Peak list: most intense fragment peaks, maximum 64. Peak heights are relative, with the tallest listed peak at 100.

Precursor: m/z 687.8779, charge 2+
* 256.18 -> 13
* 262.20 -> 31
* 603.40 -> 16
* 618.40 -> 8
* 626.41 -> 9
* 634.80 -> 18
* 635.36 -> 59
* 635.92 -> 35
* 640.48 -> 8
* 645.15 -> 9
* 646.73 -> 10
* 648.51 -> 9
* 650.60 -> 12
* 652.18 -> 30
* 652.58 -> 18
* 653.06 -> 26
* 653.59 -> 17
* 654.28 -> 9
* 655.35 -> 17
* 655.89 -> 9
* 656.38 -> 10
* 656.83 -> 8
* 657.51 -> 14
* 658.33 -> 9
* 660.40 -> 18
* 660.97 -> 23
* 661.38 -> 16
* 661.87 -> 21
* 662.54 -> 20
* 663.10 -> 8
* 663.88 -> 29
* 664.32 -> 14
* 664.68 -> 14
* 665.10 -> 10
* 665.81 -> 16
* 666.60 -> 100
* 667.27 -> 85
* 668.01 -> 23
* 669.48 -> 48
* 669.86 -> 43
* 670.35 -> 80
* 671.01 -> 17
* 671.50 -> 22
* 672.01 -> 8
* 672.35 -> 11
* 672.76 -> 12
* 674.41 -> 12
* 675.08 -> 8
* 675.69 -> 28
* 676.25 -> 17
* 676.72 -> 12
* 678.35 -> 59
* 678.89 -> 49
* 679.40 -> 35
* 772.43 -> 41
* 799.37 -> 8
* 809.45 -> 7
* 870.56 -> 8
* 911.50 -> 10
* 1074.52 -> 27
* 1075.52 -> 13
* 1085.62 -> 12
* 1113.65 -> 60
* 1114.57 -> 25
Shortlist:
1) [Carbamidomethyl]-IIYRPVAGGESR | 30%
Peak labels:
* 256.18 -> 13 "a2"
* 262.20 -> 31 "y2"
* 603.40 -> 16 "b4"
* 618.40 -> 8 "?"
* 626.41 -> 9 "?"
* 634.80 -> 18 "?"
* 635.36 -> 59 "?"
* 635.92 -> 35 "?"
* 640.48 -> 8 "?"
* 645.15 -> 9 "?"
* 646.73 -> 10 "?"
* 648.51 -> 9 "?"
* 650.60 -> 12 "?"
* 652.18 -> 30 "?"
* 652.58 -> 18 "?"
* 653.06 -> 26 "?"
* 653.59 -> 17 "?"
* 654.28 -> 9 "?"
* 655.35 -> 17 "?"
* 655.89 -> 9 "?"
* 656.38 -> 10 "?"
* 656.83 -> 8 "?"
* 657.51 -> 14 "?"
* 658.33 -> 9 "?"
* 660.40 -> 18 "?"
* 660.97 -> 23 "?"
* 661.38 -> 16 "?"
* 661.87 -> 21 "?"
* 662.54 -> 20 "?"
* 663.10 -> 8 "?"
* 663.88 -> 29 "?"
* 664.32 -> 14 "?"
* 664.68 -> 14 "?"
* 665.10 -> 10 "?"
* 665.81 -> 16 "?"
* 666.60 -> 100 "?"
* 667.27 -> 85 "?"
* 668.01 -> 23 "?"
* 669.48 -> 48 "?"
* 669.86 -> 43 "?"
* 670.35 -> 80 "?"
* 671.01 -> 17 "?"
* 671.50 -> 22 "?"
* 672.01 -> 8 "?"
* 672.35 -> 11 "?"
* 672.76 -> 12 "?"
* 674.41 -> 12 "?"
* 675.08 -> 8 "?"
* 675.69 -> 28 "?"
* 676.25 -> 17 "?"
* 676.72 -> 12 "?"
* 678.35 -> 59 "?"
* 678.89 -> 49 "parent-H2O²⁺"
* 679.40 -> 35 "?"
* 772.43 -> 41 "y8"
* 799.37 -> 8 "b6"
* 809.45 -> 7 "?"
* 870.56 -> 8 "b7"
* 911.50 -> 10 "y9-NH3"
* 1074.52 -> 27 "?"
* 1075.52 -> 13 "?"
* 1085.62 -> 12 "?"
* 1113.65 -> 60 "b10"
* 1114.57 -> 25 "b10 13C"

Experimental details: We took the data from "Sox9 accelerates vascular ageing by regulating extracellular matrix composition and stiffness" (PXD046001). Source organism: Homo sapiens. Sample details: strain: primary aortic vascular smooth muscle cells; material: decellularized extracellular matrix; genotype: Sox9 overexpression; treatment: EGFP-CMV-Sox9 adenovirus; cell state: young (early passage). Proteins were digested with trypsin. Instrument = Orbitrap Fusion Lumos. Fragment m/z values are accurate only to about 0.5.